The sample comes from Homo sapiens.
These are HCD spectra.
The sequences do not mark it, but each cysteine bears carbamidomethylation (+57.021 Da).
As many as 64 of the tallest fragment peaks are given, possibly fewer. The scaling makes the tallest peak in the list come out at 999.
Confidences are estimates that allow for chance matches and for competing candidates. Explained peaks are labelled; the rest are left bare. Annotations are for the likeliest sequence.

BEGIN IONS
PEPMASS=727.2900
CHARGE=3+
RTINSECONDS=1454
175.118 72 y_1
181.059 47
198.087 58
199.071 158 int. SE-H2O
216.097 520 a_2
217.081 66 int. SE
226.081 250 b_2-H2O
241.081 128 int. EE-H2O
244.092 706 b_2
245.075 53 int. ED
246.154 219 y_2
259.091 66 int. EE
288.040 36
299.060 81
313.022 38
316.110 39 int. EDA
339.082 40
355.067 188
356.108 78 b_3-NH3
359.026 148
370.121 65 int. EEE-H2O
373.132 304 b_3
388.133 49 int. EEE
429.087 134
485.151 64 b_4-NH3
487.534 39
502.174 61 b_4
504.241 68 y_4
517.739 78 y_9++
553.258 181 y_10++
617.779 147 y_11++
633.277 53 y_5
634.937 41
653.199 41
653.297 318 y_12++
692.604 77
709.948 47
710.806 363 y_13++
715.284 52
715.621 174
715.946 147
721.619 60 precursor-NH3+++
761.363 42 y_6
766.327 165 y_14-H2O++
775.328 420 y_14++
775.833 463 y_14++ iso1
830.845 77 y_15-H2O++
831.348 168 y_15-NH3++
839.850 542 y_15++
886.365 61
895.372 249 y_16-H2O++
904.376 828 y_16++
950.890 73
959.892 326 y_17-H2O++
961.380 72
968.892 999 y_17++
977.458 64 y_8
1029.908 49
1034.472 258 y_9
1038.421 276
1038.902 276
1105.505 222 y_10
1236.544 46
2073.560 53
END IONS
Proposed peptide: NEEEEEDAEAGSEKEEEAR (90%)
Elemental formula: C84H130N24O44
Monoisotopic mass: 2178.8673 Da
Error: -8.8 ppm
Explained intensity: 80%
Bonds covered: 15 of 18
Species: Homo sapiens
Residues the ladder does not order: N1-E2, S12-E13